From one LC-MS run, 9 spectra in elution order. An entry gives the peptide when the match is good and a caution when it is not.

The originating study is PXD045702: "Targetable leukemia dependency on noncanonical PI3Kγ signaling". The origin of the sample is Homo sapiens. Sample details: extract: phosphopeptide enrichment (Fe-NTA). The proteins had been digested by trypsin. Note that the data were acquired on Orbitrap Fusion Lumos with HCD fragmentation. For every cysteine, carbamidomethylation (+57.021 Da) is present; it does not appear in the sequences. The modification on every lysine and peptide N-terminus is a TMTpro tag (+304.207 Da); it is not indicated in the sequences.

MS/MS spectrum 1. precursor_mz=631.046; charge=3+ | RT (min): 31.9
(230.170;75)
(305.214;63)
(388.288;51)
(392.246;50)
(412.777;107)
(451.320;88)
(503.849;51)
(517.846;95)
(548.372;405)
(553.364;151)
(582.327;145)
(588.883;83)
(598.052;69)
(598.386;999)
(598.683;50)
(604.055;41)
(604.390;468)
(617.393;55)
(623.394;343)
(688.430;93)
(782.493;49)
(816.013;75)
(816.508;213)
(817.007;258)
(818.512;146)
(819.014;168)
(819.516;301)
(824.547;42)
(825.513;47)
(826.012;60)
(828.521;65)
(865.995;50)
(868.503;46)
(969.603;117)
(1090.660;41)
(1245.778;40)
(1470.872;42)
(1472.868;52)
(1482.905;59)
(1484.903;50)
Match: SKPLAAS[Phospho]PK 0.99
Assigned peaks:
(230.170;75) ?
(305.214;63) cleaved tag
(388.288;51) ?
(392.246;50) b1
(412.777;107) b2^2
(451.320;88) y1
(503.849;51) ?
(517.846;95) b4^2
(548.372;405) y2
(553.364;151) b5^2
(582.327;145) ?
(588.883;83) b6^2
(598.052;69) ?
(598.386;999) precursor-H3PO4^3
(598.683;50) ?
(604.055;41) ?
(604.390;468) ?
(617.393;55) y3-H3PO4
(623.394;343) b7-H3PO4^2
(688.430;93) y4-H3PO4
(782.493;49) ?
(816.013;75) ?
(816.508;213) ?
(817.007;258) ?
(818.512;146) ?
(819.014;168) ?
(819.516;301) ?
(824.547;42) b2
(825.513;47) ?
(826.012;60) ?
(828.521;65) ?
(865.995;50) ?
(868.503;46) ?
(969.603;117) y7-H3PO4
(1090.660;41) ?
(1245.778;40) b7-H3PO4
(1470.872;42) ?
(1472.868;52) ?
(1482.905;59) ?
(1484.903;50) ?

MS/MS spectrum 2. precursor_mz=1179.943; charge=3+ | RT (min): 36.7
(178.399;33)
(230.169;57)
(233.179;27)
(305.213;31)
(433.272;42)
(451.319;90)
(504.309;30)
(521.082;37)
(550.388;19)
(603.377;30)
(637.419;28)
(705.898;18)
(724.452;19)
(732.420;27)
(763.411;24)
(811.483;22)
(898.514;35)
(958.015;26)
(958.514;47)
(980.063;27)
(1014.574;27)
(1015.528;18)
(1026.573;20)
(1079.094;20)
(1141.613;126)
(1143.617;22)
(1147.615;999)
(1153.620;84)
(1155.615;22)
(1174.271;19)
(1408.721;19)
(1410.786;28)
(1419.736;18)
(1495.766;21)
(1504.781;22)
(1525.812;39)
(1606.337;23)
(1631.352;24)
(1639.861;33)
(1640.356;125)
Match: QAVEMKN[Deamidated]DKS[Phospho]EEEQSSSSVK 0.90
Assigned peaks:
(178.399;33) ?
(230.169;57) ?
(233.179;27) ?
(305.213;31) cleaved tag
(433.272;42) b1
(451.319;90) y1
(504.309;30) b2
(521.082;37) ?
(550.388;19) y2
(603.377;30) b3
(637.419;28) y3
(705.898;18) b7^2
(724.452;19) y4
(732.420;27) b4
(763.411;24) b8^2
(811.483;22) y5
(898.514;35) y6
(958.015;26) y12-H3PO4^2
(958.514;47) y12-H3PO4^2 M+1
(980.063;27) ?
(1014.574;27) ?
(1015.528;18) y13-H3PO4^2
(1026.573;20) y7
(1079.094;20) ?
(1141.613;126) ?
(1143.617;22) ?
(1147.615;999) ?
(1153.620;84) ?
(1155.615;22) y8
(1174.271;19) precursor-NH3^3
(1408.721;19) ?
(1410.786;28) b7
(1419.736;18) ?
(1495.766;21) ?
(1504.781;22) ?
(1525.812;39) b8
(1606.337;23) ?
(1631.352;24) ?
(1639.861;33) ?
(1640.356;125) ?

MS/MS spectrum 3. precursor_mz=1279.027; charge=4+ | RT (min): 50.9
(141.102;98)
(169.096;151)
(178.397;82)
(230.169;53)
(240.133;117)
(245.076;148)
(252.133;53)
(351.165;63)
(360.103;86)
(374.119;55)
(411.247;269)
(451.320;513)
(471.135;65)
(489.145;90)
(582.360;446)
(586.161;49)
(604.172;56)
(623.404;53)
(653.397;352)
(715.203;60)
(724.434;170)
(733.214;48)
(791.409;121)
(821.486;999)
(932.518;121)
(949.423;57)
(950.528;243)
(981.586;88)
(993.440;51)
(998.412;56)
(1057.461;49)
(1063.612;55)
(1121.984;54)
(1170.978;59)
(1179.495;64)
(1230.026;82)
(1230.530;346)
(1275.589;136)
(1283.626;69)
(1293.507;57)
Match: KEDS[Phospho]DEEEDDDSEEDEEDDEDEDEDEDEIEPAAMK at M+1 0.85
Assigned peaks:
(141.102;98) PA-CO internal
(169.096;151) PA internal
(178.397;82) ?
(230.169;53) ?
(240.133;117) PAA internal
(245.076;148) ED internal
(252.133;53) ?
(351.165;63) ?
(360.103;86) EDD internal
(374.119;55) DEE internal
(411.247;269) y5^2
(451.320;513) y1
(471.135;65) ?
(489.145;90) EEDD internal
(582.360;446) y2
(586.161;49) ?
(604.172;56) ?
(623.404;53) ?
(653.397;352) y3
(715.203;60) ?
(724.434;170) y4
(733.214;48) ?
(791.409;121) ?
(821.486;999) y5
(932.518;121) y6-H2O
(949.423;57) b11-H3PO4^2
(950.528;243) y6
(981.586;88) b3
(993.440;51) ?
(998.412;56) b11^2
(1057.461;49) b13-H3PO4^2
(1063.612;55) y7
(1121.984;54) b14-H3PO4^2
(1170.978;59) b14^2
(1179.495;64) b15-H3PO4^2
(1230.026;82) ?
(1230.530;346) ?
(1275.589;136) ?
(1283.626;69) ?
(1293.507;57) ?

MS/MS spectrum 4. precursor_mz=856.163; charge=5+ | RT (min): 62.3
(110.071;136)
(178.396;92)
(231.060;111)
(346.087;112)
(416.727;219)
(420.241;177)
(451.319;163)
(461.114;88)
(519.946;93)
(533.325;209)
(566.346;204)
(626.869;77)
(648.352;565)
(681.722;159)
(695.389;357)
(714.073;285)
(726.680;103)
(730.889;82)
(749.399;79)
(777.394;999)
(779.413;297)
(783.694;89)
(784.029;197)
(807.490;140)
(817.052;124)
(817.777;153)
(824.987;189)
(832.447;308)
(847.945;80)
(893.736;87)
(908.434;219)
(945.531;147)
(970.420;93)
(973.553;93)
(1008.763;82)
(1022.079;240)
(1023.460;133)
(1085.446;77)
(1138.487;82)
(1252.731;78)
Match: DLDEMDDDDDDDDVGDHDDDHPGMEVVLHEDK at M+1 0.99
Assigned peaks:
(110.071;136) immonium H
(178.396;92) ?
(231.060;111) DD internal
(346.087;112) DDD internal
(416.727;219) y4^2
(420.241;177) b1
(451.319;163) y1
(461.114;88) DDDD internal
(519.946;93) y11^3
(533.325;209) b2
(566.346;204) y2
(626.869;77) ?
(648.352;565) b3
(681.722;159) ?
(695.389;357) y3
(714.073;285) ?
(726.680;103) ?
(730.889;82) y10^2
(749.399;79) a4
(777.394;999) b4
(779.413;297) y11^2
(783.694;89) y18^3
(784.029;197) y18^3 M+1
(807.490;140) ?
(817.052;124) ?
(817.777;153) ?
(824.987;189) ?
(832.447;308) y4
(847.945;80) y12^2
(893.736;87) ?
(908.434;219) b5
(945.531;147) y5
(970.420;93) ?
(973.553;93) ?
(1008.763;82) ?
(1022.079;240) ?
(1023.460;133) b6
(1085.446;77) ?
(1138.487;82) b7
(1252.731;78) ?

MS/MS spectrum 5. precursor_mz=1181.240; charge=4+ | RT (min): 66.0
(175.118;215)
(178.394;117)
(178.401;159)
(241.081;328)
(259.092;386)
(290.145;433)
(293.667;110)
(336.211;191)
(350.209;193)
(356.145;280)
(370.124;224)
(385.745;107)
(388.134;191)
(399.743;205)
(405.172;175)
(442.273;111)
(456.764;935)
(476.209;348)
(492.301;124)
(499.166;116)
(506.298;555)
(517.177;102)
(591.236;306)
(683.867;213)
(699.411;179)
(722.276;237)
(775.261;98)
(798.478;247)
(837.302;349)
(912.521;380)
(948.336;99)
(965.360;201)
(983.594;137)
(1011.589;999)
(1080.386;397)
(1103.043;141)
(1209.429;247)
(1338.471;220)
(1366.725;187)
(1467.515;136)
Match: HSGLVNVPEEPIEEEEEEEEEEEEEEEEDQDMDADDR at M+1 0.99
Assigned peaks:
(175.118;215) y1
(178.394;117) ?
(178.401;159) ?
(241.081;328) EE-H2O internal
(259.092;386) EE internal
(290.145;433) y2
(293.667;110) b3^2
(336.211;191) ?
(350.209;193) b4^2
(356.145;280) PEE internal
(370.124;224) EEE-H2O internal
(385.745;107) ?
(388.134;191) EEE internal
(399.743;205) b5^2
(405.172;175) y3
(442.273;111) b1
(456.764;935) b6^2
(476.209;348) y4
(492.301;124) ?
(499.166;116) ?
(506.298;555) b7^2
(517.177;102) EEEE internal
(591.236;306) y5
(683.867;213) b10^2
(699.411;179) b4
(722.276;237) y6
(775.261;98) ?
(798.478;247) b5
(837.302;349) y7
(912.521;380) b6
(948.336;99) y8-NH3
(965.360;201) y8
(983.594;137) a7
(1011.589;999) b7
(1080.386;397) y9
(1103.043;141) ?
(1209.429;247) y10
(1338.471;220) y11
(1366.725;187) b10
(1467.515;136) y12

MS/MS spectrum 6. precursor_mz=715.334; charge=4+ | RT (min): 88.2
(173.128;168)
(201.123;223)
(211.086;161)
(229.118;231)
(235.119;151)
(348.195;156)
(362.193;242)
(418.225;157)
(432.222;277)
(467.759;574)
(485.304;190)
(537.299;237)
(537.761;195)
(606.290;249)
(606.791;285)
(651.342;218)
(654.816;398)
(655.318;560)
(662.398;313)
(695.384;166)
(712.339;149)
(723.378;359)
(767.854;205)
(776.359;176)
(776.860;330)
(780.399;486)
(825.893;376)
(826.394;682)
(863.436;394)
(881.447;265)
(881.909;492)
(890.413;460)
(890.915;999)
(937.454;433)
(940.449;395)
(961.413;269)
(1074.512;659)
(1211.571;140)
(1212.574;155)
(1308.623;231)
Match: YS[Phospho]WGTVEVENPHHCDFLNLR at M+1 0.99
Assigned peaks:
(173.128;168) TV-CO internal
(201.123;223) TV internal
(211.086;161) ?
(229.118;231) VE internal
(235.119;151) PH internal
(348.195;156) ?
(362.193;242) ?
(418.225;157) ?
(432.222;277) ?
(467.759;574) ?
(485.304;190) ?
(537.299;237) b2-H3PO4
(537.761;195) y8^2
(606.290;249) y9^2
(606.791;285) y9^2 M+1
(651.342;218) ?
(654.816;398) y10^2
(655.318;560) y10^2 M+1
(662.398;313) y5
(695.384;166) ?
(712.339;149) ?
(723.378;359) b3-H3PO4
(767.854;205) ?
(776.359;176) y12^2
(776.860;330) y12^2 M+1
(780.399;486) b4-H3PO4
(825.893;376) y13^2
(826.394;682) y13^2 M+1
(863.436;394) ?
(881.447;265) b5-H3PO4
(881.909;492) y14-NH3^2
(890.413;460) y14^2
(890.915;999) y14^2 M+1
(937.454;433) y7
(940.449;395) ?
(961.413;269) b5-H2O
(1074.512;659) y8
(1211.571;140) y9
(1212.574;155) y9 M+1
(1308.623;231) y10

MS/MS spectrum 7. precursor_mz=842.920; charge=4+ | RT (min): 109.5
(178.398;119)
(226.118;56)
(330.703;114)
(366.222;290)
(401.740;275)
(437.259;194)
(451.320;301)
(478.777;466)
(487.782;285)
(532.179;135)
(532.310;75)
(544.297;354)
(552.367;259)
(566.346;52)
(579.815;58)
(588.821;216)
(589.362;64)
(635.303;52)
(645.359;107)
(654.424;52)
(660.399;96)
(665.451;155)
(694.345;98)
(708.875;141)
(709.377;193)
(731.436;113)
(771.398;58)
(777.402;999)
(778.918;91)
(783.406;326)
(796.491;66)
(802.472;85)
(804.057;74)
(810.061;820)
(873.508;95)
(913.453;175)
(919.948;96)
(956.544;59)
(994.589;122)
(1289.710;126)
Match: AAAAAAAATMALAAPSS[Phospho]PTPES[Phospho]PTMLTK at M+1 0.40; else AAAAAAAAT[Phospho]MALAAPSSPTPES[Phospho]PTMLTK at M+1 0.25; else AAAAAAAATMALAAPSSPT[Phospho]PES[Phospho]PTMLTK at M+1 0.20; else AAAAAAAATMALAAPS[Phospho]SPTPES[Phospho]PTMLTK at M+1 0.10
Assigned peaks (first sequence):
(178.398;119) ?
(226.118;56) ?
(330.703;114) ?
(366.222;290) ?
(401.740;275) ?
(437.259;194) ?
(451.320;301) y1
(478.777;466) ?
(487.782;285) ?
(532.179;135) ?
(532.310;75) y7-H3PO4^2
(544.297;354) ?
(552.367;259) y2
(566.346;52) ?
(579.815;58) ?
(588.821;216) ?
(589.362;64) b4
(635.303;52) ?
(645.359;107) y9-H3PO4^2
(654.424;52) ?
(660.399;96) b5
(665.451;155) y3
(694.345;98) y9^2
(708.875;141) ?
(709.377;193) ?
(731.436;113) b6
(771.398;58) ?
(777.402;999) ?
(778.918;91) ?
(783.406;326) ?
(796.491;66) y4
(802.472;85) b7
(804.057;74) ?
(810.061;820) ?
(873.508;95) b8
(913.453;175) ?
(919.948;96) y14-H3PO4^2
(956.544;59) b9-H2O
(994.589;122) y6
(1289.710;126) b12

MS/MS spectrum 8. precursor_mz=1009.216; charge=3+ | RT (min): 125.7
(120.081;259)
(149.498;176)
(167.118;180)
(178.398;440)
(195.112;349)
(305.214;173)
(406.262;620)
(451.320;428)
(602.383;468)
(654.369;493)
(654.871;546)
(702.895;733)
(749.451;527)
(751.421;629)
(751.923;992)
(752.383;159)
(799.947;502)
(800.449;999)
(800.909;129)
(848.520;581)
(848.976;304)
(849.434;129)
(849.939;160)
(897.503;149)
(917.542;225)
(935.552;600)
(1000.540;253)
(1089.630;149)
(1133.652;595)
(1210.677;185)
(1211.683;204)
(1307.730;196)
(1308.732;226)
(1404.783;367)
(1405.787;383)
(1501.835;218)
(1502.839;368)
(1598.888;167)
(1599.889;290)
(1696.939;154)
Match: TPVFVSPTPPPPPPPLPSALS[Phospho]TSSLR at M+2 0.30; else TPVFVSPTPPPPPPPLPS[Phospho]ALSTSSLR at M+2 0.20; else TPVFVSPTPPPPPPPLPSALSTSS[Phospho]LR at M+2 0.15; else TPVFVSPTPPPPPPPLPSALSTS[Phospho]SLR at M+2 0.15
Assigned peaks (first sequence):
(120.081;259) immonium F
(149.498;176) ?
(167.118;180) PP-CO internal
(178.398;440) ?
(195.112;349) PP internal
(305.214;173) cleaved tag
(406.262;620) b1
(451.320;428) ?
(602.383;468) b3
(654.369;493) y13-H3PO4^2
(654.871;546) y13-H3PO4^2 M+1
(702.895;733) y14-H3PO4^2
(749.451;527) b4
(751.421;629) y15-H3PO4^2
(751.923;992) y15-H3PO4^2 M+1
(752.383;159) ?
(799.947;502) y16-H3PO4^2
(800.449;999) y16-H3PO4^2 M+1
(800.909;129) ?
(848.520;581) b5
(848.976;304) ?
(849.434;129) ?
(849.939;160) ?
(897.503;149) ?
(917.542;225) b6-H2O
(935.552;600) b6
(1000.540;253) y10-H3PO4
(1089.630;149) ?
(1133.652;595) b8
(1210.677;185) y12-H3PO4
(1211.683;204) y12-H3PO4 M+1
(1307.730;196) y13-H3PO4
(1308.732;226) y13-H3PO4 M+1
(1404.783;367) y14-H3PO4
(1405.787;383) y14-H3PO4 M+1
(1501.835;218) y15-H3PO4
(1502.839;368) y15-H3PO4 M+1
(1598.888;167) y16-H3PO4
(1599.889;290) y16-H3PO4 M+1
(1696.939;154) ?

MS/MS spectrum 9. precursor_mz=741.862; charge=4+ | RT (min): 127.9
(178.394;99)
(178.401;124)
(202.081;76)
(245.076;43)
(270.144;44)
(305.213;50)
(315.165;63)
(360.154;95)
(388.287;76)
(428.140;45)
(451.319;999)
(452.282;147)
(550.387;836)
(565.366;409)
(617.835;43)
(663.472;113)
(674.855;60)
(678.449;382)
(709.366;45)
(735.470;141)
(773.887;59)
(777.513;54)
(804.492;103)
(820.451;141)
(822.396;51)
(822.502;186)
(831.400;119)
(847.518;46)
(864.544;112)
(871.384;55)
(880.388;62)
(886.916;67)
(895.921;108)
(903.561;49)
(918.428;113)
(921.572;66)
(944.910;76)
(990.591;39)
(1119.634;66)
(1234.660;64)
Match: FIIGSVS[Phospho]EDNS[Phospho]EDEISNLVK at M+1 0.99
Assigned peaks:
(178.394;99) ?
(178.401;124) ?
(202.081;76) SN internal
(245.076;43) ED internal
(270.144;44) ?
(305.213;50) cleaved tag
(315.165;63) ISN internal
(360.154;95) ?
(388.287;76) ?
(428.140;45) ?
(451.319;999) y1
(452.282;147) b1
(550.387;836) y2
(565.366;409) b2
(617.835;43) ?
(663.472;113) y3
(674.855;60) ?
(678.449;382) b3
(709.366;45) ?
(735.470;141) b4
(773.887;59) ?
(777.513;54) y4
(804.492;103) b5-H2O
(820.451;141) ?
(822.396;51) ?
(822.502;186) b5
(831.400;119) ?
(847.518;46) y5-NH3
(864.544;112) y5
(871.384;55) ?
(880.388;62) ?
(886.916;67) ?
(895.921;108) ?
(903.561;49) b6-H2O
(918.428;113) ?
(921.572;66) b6
(944.910;76) ?
(990.591;39) b7-H3PO4
(1119.634;66) b8-H3PO4
(1234.660;64) b9-H3PO4